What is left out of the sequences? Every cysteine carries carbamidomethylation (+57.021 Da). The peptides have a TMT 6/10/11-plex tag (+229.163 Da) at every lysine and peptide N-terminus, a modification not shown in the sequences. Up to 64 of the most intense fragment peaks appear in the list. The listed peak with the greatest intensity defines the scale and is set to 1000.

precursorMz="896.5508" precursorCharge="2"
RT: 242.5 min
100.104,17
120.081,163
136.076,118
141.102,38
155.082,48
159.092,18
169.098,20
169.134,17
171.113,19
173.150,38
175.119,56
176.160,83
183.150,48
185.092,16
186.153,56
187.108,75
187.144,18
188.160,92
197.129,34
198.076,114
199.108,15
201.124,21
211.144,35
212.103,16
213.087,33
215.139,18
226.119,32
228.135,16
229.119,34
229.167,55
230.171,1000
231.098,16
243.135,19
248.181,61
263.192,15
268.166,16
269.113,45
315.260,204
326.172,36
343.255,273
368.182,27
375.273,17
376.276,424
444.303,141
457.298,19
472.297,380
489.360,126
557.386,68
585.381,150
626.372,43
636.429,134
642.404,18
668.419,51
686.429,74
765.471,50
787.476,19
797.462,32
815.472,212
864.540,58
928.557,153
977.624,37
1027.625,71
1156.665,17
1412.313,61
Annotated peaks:
imm F	120.081
LT-28 internal	187.144
LT-18 internal	197.129
VE-28 internal	201.124
TE-18 internal	213.087
LT internal	215.139
VE internal	229.119
intact tag	230.171
TE internal	231.098
EL internal	243.135
a1	315.260
b1	343.255
y1	376.276
a2	444.303
b2	472.297
y2	489.360
a3	557.386
b3	585.381
y3	636.429
b4-18	668.419
b4	686.429
y4	765.471
a5	787.476
b5-18	797.462
b5	815.472
y5	864.540
b6	928.557
y6	977.624
b7	1027.625
b8	1156.665
Peptide call: LELTEIVEFLK
Confidence: confident
Error: +4.0 ppm
Intensity explained: 74%
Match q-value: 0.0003
Observed mass: 1791.087 Da
Order not shown by the fragments: none

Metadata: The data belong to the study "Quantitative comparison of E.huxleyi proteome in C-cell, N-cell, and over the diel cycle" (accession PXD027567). The sample material stems from Emiliania huxleyi. Proteins were cut into peptides with trypsin. Which instrument and fragmentation? Q Exactive HF and HCD.